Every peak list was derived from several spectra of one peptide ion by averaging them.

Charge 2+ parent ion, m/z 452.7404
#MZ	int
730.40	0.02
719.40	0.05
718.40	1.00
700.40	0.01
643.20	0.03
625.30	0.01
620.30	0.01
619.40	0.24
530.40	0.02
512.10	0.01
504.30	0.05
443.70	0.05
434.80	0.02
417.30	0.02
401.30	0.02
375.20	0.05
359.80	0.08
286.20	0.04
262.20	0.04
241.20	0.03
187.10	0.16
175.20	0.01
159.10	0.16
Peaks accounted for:
y1 +R: 175.20
y2 +S: 262.20
y3 +I: 375.20
y4 +E: 504.30
y5 +D: 619.40
y6 +V: 718.40
y6++: 359.80
b2 +SV: 187.10
b3 +V: 286.20
b4 +D: 401.30
b5 +E: 530.40
b7 +IS: 730.40
y6-H2O: 700.40
b6-H2O: 625.30
a2: 159.10
prec-H2O++: 443.70
y5 isotope: 620.30
y6 isotope: 719.40
Match: SVVDEISR
Probability correct: 0.99
Lower-ranked matches: none found
Monoisotopic mass: 903.4662 Da; Explained intensity: 95%; Order not shown by the fragments: S1-V2

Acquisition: Sample source (organism): Schizosaccharomyces pombe. The spectra were recorded with CID fragmentation. Fragments were measured at unit resolution, so match them within 0.5 m/z.